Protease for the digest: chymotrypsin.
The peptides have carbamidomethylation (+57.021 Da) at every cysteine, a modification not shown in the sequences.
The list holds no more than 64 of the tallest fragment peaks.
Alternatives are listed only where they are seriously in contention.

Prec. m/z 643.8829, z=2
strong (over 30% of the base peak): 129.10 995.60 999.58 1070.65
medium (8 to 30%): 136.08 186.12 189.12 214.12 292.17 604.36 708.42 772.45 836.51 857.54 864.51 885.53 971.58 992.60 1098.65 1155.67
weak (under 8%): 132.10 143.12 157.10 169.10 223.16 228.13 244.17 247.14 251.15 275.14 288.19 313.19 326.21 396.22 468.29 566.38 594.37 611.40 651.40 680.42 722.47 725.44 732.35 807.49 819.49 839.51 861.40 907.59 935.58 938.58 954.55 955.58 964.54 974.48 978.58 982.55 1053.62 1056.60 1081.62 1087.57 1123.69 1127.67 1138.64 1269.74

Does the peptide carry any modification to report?
No, none to report.

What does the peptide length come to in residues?
12 amino acid residues.

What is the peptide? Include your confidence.
#1 YKGVRPAINVGL	99%

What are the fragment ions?
132.10 [y1] | 189.12 [y2] | 288.19 [y3] | 839.51 [y8] | 938.58 [y9] | 995.60 [y10] | 1123.69 [y11] | 292.17 [b2] | 604.36 [b5] | 772.45 [b7] | 885.53 [b8] | 999.58 [b9] | 1098.65 [b10] | 1155.67 [b11] | 978.58 [y10-NH3] | 275.14 [b2-NH3] | 982.55 [b9-NH3] | 1081.62 [b10-NH3] | 1138.64 [b11-NH3] | 857.54 [a8] | 971.58 [a9] | 1070.65 [a10] | 1127.67 [a11] | 129.10 [int(GV-CO)] | 157.10 [int(GV)] | 169.10 [int(PA)] | 186.12 [int(KG)] | 214.12 [int(NV)] | 228.13 [int(IN)] | 396.22 [int(PAIN)] | 136.08 [Y immonium]

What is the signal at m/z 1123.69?
That peak, m/z 1123.69, is y11: the last 11 residues (KGVRPAINVGL), charge 1+.

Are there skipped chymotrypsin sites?
Missed cleavage count: 1; located after Y1.

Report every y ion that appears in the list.
y1, y2, y3, y8, y9, y10 and y11.

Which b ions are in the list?
b2, b5, b7, b8, b9, b10 and b11.